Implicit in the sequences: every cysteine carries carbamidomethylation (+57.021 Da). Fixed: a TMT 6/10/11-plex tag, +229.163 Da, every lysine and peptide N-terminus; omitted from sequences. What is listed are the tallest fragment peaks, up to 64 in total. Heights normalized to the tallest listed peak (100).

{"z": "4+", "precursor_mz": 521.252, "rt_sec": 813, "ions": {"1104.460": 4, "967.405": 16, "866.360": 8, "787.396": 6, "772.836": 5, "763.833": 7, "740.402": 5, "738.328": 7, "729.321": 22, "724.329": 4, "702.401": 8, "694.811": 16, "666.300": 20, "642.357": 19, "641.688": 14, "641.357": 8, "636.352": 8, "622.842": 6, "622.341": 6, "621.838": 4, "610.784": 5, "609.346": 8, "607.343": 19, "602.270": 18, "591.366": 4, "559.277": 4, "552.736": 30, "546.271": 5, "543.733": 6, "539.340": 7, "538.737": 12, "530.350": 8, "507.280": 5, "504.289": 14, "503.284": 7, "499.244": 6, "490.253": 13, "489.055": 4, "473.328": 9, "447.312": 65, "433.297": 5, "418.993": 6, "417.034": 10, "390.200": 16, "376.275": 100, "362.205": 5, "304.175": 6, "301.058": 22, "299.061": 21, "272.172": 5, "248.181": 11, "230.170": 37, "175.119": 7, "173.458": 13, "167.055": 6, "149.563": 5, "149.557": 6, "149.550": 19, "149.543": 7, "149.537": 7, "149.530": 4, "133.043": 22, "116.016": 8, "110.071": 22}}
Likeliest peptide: MECSETHVQGSCAK
Match confidence: near certain, 99%
Mods: only the fixed ones; Explained intensity: 53%; Backbone bonds with an ion: 10 of 13; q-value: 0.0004; Protein match: Leucine-rich repeat-containing protein 37B (LRRC37B, Q96QE4); Precursor neutral mass: 2080.979 Da
Peaks accounted for:
ion	m/z
immonium H	110.071
immonium C(cam)	133.043
cleaved tag	230.170
y_3(2+)	304.175
y_1	376.275
y_2	447.312
b_2	490.253
b_7-H2O(2+)	543.733
b_7(2+)	552.736
b_8(2+)	602.270
y_3	607.343
b_9(2+)	666.300
b_10(2+)	694.811
b_11-H2O(2+)	729.321
b_11(2+)	738.328
b_5	866.360
b_6	967.405
b_7	1104.460

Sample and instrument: The material is from Homo sapiens. Sample details: material: sperm from semen; clinical group: normal. The protease here was trypsin. Peptides were fragmented with HCD and the spectra were recorded on Orbitrap Fusion.